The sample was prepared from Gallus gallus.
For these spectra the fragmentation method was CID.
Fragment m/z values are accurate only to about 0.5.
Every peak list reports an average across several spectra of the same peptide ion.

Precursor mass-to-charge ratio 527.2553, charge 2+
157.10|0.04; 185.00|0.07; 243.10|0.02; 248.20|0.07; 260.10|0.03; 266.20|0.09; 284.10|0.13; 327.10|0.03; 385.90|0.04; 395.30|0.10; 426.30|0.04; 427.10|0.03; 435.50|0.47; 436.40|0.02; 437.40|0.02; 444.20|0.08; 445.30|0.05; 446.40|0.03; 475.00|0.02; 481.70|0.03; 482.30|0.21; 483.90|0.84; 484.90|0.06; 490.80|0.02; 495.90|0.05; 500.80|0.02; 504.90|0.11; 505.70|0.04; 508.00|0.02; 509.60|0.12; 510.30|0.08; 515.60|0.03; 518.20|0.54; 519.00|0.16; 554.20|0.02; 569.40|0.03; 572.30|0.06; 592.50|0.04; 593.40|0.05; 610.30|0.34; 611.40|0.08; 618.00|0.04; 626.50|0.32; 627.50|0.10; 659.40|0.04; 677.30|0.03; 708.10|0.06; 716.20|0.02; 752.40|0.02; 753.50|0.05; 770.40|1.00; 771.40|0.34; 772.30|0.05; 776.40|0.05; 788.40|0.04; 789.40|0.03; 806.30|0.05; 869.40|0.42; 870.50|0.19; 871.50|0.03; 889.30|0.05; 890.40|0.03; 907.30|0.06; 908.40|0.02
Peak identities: [(770.40, "y6"), (483.90, "y8 2+"), (518.20, "p-H2O 2+"), (435.50, "y7 2+"), (869.40, "y7"), (771.40, "y6 isotope"), (610.30, "y5"), (482.30, "y4"), (870.50, "y7 isotope"), (284.10, "b3"), (395.30, "y3"), (266.20, "b3-H2O"), (611.40, "y5 isotope"), (444.20, "b4"), (248.20, "y2"), (572.30, "b5"), (806.30, "b7"), (593.40, "y5-NH3"), (659.40, "b6"), (788.40, "b7-H2O"), (157.10, "a2"), (554.20, "b5-H2O"), (752.40, "y6-H2O")]
Best match: SPVC[Carbamidomethyl]QSFTK (firm)
Modifications: carbamidomethylation on C4; Theoretical neutral mass: 1052.4961 Da; Explained intensity: 71%; Bonds covered: 7 of 8; Residues the ladder does not order: T8-K9